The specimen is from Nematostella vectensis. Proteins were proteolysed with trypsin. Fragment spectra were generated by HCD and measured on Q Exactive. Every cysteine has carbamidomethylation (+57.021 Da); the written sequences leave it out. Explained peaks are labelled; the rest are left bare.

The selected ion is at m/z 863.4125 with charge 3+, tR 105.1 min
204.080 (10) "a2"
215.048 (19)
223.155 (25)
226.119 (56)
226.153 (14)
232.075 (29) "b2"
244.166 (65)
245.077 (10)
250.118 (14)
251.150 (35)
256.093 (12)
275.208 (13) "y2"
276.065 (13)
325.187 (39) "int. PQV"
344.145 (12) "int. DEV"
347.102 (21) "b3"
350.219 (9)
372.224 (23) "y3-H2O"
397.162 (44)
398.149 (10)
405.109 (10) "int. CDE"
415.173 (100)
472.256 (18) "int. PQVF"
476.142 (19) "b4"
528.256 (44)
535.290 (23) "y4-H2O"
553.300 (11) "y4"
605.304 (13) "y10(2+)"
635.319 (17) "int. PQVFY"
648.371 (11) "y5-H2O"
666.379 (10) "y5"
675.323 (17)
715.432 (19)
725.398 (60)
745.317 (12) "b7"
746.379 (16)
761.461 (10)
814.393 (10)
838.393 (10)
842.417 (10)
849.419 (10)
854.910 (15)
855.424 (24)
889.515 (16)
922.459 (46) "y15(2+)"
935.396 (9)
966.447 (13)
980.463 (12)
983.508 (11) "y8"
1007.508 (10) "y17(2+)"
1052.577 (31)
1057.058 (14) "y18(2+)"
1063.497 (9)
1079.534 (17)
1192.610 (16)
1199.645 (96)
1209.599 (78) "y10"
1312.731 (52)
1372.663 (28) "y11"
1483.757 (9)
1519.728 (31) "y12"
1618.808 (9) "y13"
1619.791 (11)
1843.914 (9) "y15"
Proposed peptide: ACDEVGLPQVFYPETTDIYDKK 0.99
Modified residues: only the fixed ones; Precursor error: +0.2 ppm; Bond coverage: 13 of 21; Organism: Nematostella vectensis; Neutral mass: 2587.216 Da; Residues whose order the peaks leave open: A1-C2, G6-L7, P8-Q9, P13-E14, T15-D17, Y19-D20